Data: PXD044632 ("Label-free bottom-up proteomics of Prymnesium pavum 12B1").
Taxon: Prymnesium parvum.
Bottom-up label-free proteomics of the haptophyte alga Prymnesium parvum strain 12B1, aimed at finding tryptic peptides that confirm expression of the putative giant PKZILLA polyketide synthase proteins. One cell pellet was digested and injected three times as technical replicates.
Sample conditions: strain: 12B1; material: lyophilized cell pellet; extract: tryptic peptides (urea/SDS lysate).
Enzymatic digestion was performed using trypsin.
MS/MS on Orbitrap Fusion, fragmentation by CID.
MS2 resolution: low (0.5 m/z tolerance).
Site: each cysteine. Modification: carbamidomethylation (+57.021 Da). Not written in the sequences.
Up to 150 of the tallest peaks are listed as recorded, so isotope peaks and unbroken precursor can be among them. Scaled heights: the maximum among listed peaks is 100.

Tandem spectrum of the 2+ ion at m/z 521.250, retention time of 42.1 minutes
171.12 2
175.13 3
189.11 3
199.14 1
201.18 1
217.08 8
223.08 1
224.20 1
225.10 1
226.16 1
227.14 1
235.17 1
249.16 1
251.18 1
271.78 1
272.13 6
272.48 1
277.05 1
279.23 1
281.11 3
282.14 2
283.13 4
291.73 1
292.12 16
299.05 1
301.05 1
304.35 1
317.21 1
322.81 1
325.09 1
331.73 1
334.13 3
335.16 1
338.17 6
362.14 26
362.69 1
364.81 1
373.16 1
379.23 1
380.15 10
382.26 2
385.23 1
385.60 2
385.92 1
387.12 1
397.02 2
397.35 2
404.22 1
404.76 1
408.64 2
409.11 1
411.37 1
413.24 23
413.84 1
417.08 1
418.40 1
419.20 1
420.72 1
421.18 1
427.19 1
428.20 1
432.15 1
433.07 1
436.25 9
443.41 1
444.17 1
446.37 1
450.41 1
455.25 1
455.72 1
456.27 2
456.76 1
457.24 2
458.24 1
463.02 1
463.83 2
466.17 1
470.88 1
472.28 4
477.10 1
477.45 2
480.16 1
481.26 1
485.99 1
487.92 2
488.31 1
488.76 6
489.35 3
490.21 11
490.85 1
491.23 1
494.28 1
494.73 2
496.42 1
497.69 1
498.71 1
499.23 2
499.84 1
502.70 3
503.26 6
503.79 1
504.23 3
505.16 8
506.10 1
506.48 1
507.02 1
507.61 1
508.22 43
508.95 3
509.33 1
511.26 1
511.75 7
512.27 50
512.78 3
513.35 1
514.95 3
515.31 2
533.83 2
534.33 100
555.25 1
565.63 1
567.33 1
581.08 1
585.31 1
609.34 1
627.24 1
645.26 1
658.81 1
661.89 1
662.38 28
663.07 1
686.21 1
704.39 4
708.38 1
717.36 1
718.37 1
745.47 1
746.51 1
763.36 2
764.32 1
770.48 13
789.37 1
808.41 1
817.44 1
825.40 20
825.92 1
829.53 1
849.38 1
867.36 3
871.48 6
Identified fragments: 175.13 (y1 +R), 338.17 (y2 +Y), 534.33 (y4 +PV), 662.38 (y5 +Q), 825.40 (y6 +Y), 413.24 (y6++), 217.08 (b2 +DT), 380.15 (b3 +Y), 508.22 (b4 +Q), 704.39 (b6 +PV), 867.36 (b7 +Y), 362.14 (b3-H2O), 490.21 (b4-H2O), 189.11 (a2), 512.27 (precursor-H2O++)
Assignment: DTYQPVYR
Estimated probability: 99%
Other candidates: none
Bond coverage: 5 of 7; Protein: cGMP-dependent protein kinase (AB1Y20_020340, A0AB34JUU7); Order taken from the database: D1-T2, P5-V6